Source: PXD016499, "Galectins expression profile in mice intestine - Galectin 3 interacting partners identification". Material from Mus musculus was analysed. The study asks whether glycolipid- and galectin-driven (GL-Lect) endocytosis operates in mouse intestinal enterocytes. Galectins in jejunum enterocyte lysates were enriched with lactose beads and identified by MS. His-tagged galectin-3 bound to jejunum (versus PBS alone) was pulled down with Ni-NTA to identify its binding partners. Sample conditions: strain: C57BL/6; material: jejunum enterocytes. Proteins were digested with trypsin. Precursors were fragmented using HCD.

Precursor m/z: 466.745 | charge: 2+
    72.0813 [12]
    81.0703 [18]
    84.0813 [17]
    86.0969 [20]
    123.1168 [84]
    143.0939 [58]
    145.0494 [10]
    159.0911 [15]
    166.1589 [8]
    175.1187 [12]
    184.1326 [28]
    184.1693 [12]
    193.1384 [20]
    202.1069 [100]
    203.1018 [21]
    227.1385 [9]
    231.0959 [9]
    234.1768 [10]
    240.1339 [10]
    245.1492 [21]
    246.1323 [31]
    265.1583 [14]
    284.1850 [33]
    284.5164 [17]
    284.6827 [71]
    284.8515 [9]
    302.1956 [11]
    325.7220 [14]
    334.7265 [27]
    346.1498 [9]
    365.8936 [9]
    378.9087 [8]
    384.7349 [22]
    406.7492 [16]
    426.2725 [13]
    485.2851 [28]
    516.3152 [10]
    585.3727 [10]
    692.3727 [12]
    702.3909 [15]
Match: TEWLVER [good]
Modifications: none
Elemental formula: C42H65N11O13
Intensity explained: 13%
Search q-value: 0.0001
From protein: Mitochondrial intermediate peptidase (Mipep, A6H611)
Position in protein: 86-92
Organism: Mus musculus
Precursor neutral mass: 931.475 Da
Order not shown by the fragments: T1-E2, L4-E6
What each peak is:
175.1187	y1
516.3152	y4
702.3909	y5
231.0959	b2
203.1018	a2
72.0813	immonium V
86.0969	immonium L/I
159.0911	immonium W